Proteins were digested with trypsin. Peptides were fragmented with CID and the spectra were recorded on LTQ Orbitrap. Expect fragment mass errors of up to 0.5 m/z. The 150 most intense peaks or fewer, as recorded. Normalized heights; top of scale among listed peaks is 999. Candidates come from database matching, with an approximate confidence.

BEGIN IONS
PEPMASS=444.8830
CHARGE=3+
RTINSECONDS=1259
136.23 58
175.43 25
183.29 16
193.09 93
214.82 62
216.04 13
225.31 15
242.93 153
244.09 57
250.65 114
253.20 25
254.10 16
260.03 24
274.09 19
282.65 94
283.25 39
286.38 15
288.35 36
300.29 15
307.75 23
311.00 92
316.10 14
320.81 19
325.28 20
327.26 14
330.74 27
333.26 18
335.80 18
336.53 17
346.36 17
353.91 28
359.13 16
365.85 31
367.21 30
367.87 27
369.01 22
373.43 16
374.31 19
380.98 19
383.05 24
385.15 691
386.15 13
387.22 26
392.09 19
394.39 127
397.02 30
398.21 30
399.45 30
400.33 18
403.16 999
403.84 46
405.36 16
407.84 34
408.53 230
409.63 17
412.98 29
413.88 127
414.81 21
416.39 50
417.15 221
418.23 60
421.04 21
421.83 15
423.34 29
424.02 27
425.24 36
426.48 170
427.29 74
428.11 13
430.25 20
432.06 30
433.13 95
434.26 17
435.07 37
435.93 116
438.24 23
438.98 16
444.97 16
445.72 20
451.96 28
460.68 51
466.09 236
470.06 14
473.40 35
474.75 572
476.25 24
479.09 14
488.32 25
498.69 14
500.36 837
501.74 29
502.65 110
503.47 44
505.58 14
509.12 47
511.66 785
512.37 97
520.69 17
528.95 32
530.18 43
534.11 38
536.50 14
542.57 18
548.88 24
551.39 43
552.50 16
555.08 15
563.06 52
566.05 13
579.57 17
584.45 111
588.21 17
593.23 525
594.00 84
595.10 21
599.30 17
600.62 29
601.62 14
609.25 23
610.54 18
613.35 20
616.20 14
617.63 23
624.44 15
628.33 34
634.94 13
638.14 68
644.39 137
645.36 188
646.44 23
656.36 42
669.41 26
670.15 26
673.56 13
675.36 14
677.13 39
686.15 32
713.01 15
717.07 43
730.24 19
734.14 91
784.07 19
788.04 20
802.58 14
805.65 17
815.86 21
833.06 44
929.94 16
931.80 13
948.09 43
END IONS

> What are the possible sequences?
FYDHNGVDPIR
Estimated confidence: confident

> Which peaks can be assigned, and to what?
385.15 → y3
193.09 → y3++
500.36 → y4
250.65 → y4++
656.36 → y6
511.66 → y9++
593.23 → y10++
311.00 → b2
563.06 → b4
677.13 → b5
734.14 → b6
417.15 → b7++
474.75 → b8++
502.65 → y9-H2O++
408.53 → b7-H2O++ or b7-NH3++
466.09 → b8-NH3++ or b8-H2O++
386.15 → y3 iso1

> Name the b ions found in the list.
b2, b4, b5, b6, b7 and b8.

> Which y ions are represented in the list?
y3, y4, y6, y9 and y10.